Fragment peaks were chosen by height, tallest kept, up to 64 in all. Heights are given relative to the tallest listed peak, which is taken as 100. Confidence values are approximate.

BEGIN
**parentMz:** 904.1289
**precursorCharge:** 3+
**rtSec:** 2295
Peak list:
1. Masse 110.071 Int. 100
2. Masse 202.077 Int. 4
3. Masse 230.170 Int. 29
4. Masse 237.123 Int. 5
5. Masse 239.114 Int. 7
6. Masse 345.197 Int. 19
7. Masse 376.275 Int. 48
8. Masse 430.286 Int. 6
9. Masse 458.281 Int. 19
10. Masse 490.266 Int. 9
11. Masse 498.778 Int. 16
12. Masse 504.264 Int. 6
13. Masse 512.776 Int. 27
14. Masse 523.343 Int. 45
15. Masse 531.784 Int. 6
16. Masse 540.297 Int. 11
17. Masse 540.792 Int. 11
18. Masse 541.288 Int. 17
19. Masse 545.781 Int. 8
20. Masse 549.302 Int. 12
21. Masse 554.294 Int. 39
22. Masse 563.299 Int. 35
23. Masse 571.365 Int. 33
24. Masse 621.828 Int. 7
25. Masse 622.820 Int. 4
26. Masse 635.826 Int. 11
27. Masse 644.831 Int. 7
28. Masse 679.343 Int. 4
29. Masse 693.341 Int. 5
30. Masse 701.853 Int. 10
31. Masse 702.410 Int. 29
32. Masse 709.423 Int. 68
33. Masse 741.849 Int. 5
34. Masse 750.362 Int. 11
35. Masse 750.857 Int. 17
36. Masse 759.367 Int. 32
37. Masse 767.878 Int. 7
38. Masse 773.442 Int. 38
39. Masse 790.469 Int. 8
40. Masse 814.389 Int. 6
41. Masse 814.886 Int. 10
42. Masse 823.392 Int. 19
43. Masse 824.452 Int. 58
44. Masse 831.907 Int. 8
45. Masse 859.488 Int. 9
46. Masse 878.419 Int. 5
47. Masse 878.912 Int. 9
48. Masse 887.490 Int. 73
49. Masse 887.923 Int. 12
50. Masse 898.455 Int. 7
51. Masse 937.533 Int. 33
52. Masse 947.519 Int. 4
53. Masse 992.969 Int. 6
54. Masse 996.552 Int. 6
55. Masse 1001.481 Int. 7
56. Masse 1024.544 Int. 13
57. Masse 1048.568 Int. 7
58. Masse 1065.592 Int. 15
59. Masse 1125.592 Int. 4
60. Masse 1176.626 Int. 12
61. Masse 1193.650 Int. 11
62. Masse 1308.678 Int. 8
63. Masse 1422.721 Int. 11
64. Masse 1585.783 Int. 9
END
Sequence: (tmt)-DIIMANHTYNDQQIDWFK(tmt)
Probability: 99%
PTMs: a TMT 6/10/11-plex tag on the N-terminus and a TMT 6/10/11-plex tag on K18
Mass error: +0.8 ppm
Bond coverage: 17 of 17
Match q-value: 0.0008
Measured neutral mass: 2709.365 Da
Order not shown by the fragments: none
Ion assignments: 110.071 Imm-H, 230.170 tag ion, 239.114 HT internal, 345.197 b(1), 376.275 y(1), 430.286 a(2), 458.281 b(2), 504.264 b(7)-NH3++, 512.776 b(7)++, 523.343 y(2), 554.294 b(8)-H2O++, 563.299 b(8)++, 571.365 b(3), 635.826 b(9)-H2O++, 644.831 b(9)++, 693.341 b(10)-NH3++, 701.853 b(10)++, 702.410 b(4), 709.423 y(3), 750.362 b(11)-H2O++, 750.857 b(11)-NH3++, 759.367 b(11)++, 773.442 b(5), 814.389 b(12)-H2O++, 814.886 b(12)-NH3++, 823.392 b(12)++, 824.452 y(4), 859.488 a(6), 878.419 b(13)-H2O++, 878.912 b(13)-NH3++, 887.490 b(6), 898.455 prec-NH3+++, 937.533 y(5), 992.969 b(15)-NH3++, 996.552 a(7), 1001.481 b(15)++, 1024.544 b(7), 1048.568 y(6)-NH3, 1065.592 y(6), 1125.592 b(8), 1176.626 y(7)-NH3, 1193.650 y(7), 1308.678 y(8), 1422.721 y(9), 1585.783 y(10)

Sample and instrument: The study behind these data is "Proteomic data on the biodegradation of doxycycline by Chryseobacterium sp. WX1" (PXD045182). Species sampled: Chryseobacterium sp. P567. The sample: strain: WX1; material: cells; time: 24 h; medium: doxycycline degradation medium. Digestion: trypsin. Fragmentation was carried out by HCD, with Orbitrap Exploris 480 as the instrument.